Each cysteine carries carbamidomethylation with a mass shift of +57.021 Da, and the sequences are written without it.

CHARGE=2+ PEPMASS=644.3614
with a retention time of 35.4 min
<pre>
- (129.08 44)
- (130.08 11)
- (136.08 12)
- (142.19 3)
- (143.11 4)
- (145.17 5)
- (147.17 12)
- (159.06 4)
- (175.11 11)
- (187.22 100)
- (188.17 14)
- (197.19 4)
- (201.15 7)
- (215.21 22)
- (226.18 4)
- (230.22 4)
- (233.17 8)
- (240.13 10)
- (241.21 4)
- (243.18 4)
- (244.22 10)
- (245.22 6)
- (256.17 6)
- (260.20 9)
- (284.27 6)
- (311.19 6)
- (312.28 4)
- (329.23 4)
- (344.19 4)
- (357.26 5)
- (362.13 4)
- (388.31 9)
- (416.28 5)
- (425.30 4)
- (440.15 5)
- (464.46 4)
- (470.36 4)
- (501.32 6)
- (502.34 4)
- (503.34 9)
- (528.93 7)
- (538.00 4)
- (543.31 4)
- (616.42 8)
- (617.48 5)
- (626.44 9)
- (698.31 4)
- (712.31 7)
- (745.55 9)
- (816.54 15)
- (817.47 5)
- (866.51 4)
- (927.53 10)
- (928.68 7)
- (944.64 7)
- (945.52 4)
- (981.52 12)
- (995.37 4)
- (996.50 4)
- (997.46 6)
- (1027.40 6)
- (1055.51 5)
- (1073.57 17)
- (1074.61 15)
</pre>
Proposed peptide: TIEQAEVEKLK (confidence 99%)
Calculated mass: 1286.7082 Da; Mass error: +0.1 ppm; Cleavages seen: 8 of 10; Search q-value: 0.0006; Measured neutral mass: 1286.708 Da; Order not shown by the fragments: T1-I2, V7-E8
Ions assigned: 147.17 [y1+], 260.20 [y2+], 388.31 [y3+], 616.42 [y5+], 745.55 [y6+], 816.54 [y7+], 944.64 [y8+], 1073.57 [y9+], 215.21 [b2+], 344.19 [b3+], 543.31 [b5+], 129.08 [y1-H2O+], 243.18 [y2-NH3+], 927.53 [y8-NH3+], 197.19 [b2-H2O+], 187.22 [a2+], 817.47 [y7+ 13C], 928.68 [y8-NH3+ 13C], 945.52 [y8+ 13C]

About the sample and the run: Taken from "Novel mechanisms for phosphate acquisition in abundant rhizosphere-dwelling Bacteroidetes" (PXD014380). The analysed material came from Flavobacterium sp. 316. The sample: strain: DSM2064 (UW101); treatment: phosphate deplete; dose: 50 µM KH2PO4; medium: Minimal A medium with glucose. Cleavage enzyme: trypsin. The spectra were recorded on Orbitrap Fusion ETD. Fragment masses are of low resolution, good to about 0.5 m/z.